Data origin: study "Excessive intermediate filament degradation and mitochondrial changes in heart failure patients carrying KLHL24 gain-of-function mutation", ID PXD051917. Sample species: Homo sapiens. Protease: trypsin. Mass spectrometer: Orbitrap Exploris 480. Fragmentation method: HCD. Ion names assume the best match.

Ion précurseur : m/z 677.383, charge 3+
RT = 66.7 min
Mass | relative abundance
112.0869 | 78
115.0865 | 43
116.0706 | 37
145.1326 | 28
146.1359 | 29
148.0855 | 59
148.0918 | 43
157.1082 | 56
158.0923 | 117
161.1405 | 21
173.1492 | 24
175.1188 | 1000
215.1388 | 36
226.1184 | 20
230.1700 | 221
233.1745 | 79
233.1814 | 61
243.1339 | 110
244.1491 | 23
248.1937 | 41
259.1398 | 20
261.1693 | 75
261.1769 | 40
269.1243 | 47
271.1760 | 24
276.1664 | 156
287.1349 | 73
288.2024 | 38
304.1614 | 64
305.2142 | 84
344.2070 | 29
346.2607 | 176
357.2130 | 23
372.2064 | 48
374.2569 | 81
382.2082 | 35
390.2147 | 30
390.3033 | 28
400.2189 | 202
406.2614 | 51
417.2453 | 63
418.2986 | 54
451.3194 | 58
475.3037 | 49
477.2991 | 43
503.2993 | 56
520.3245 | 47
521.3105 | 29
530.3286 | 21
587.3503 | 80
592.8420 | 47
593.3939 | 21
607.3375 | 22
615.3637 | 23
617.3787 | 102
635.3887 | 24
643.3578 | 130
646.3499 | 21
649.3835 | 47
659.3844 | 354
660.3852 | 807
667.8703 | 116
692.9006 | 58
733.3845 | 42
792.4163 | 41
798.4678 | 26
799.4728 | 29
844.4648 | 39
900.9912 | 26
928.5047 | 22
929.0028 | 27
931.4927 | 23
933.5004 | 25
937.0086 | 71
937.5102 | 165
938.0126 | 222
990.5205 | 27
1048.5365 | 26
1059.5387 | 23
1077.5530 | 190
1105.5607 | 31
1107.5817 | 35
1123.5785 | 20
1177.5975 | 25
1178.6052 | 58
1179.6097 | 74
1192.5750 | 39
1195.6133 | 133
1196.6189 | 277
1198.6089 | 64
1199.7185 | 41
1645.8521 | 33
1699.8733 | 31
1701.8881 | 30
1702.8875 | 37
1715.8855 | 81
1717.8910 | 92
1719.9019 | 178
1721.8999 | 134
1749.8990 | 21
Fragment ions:
175.1188: y1
276.1664: y2
646.3499: y5
733.3845: y6
933.5004: y8
990.5205: y9
1077.5530: y10
1192.5750: y11
406.2614: b1
477.2991: b3^2+
592.8420: b6^2+
649.3835: b7^2+
692.9006: b8^2+
157.1082: y1-H2O
158.0923: y1-NH3
259.1398: y2-NH3
1059.5387: y10-H2O
112.0869: R-NH3 immonium
305.2142: tag ion
First choice: (tmtpro)-TK(tmtpro)DSGSISLQETR - 99%
PTMs: a TMTpro tag on the N-terminus and a TMTpro tag on K2; Bond coverage: 10 of 12; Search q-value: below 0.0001; Organism: Homo sapiens; Stretches of unproven order: L9-E11